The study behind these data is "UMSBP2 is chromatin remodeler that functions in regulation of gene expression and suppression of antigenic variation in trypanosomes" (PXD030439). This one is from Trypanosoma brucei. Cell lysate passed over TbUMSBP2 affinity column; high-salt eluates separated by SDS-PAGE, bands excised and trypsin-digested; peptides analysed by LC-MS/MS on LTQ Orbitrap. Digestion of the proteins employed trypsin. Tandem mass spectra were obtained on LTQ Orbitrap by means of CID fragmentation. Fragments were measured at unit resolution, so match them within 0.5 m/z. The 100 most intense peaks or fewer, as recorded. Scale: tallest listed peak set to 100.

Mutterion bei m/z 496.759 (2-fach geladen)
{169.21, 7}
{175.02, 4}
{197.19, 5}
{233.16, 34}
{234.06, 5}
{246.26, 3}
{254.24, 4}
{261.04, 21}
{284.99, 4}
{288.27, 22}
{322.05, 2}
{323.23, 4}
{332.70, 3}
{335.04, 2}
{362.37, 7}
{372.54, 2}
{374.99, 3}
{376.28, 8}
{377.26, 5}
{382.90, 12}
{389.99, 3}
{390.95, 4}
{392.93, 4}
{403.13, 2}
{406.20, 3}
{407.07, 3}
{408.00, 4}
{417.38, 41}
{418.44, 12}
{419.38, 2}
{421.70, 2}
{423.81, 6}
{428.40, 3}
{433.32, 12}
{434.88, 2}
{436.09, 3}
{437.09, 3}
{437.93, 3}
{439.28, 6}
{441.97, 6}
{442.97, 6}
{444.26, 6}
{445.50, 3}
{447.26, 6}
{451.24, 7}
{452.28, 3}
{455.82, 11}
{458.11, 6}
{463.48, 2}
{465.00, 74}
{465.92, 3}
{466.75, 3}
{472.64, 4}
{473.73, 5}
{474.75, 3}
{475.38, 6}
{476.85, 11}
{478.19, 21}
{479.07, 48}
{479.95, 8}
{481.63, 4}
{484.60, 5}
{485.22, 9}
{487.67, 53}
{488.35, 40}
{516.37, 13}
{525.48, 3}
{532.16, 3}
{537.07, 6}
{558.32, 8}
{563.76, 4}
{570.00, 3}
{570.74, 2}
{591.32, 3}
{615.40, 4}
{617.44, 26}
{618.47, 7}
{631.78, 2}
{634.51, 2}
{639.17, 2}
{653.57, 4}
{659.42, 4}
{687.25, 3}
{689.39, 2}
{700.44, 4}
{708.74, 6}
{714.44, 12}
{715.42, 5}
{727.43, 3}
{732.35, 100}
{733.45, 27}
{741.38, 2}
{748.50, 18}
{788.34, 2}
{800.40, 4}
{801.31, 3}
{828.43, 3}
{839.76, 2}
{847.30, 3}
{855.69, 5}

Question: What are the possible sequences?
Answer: M(ox)IDTVELR - confident

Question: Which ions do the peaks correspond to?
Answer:
233.16,a2
261.04,b2
288.27,y2
376.28,b3
417.38,y3
418.44,y3 13C
487.67,parent-H2O^2
516.37,y4
558.32,b5-H2O
617.44,y5
618.47,y5 13C
714.44,y6-H2O
732.35,y6
733.45,y6 13C
800.40,b7-H2O
801.31,b7-H2O 13C

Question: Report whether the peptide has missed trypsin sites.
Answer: No missed cleavages.

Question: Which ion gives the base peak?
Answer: The ion y6 gives the peak at m/z 732.35; it corresponds to the last 6 residues (DTVELR), charge 1+.

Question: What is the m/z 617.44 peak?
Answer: Ion: y5. m/z: 617.44. Corresponds to the last 5 residues (TVELR), charge 1+.

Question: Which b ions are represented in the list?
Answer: b2 and b3.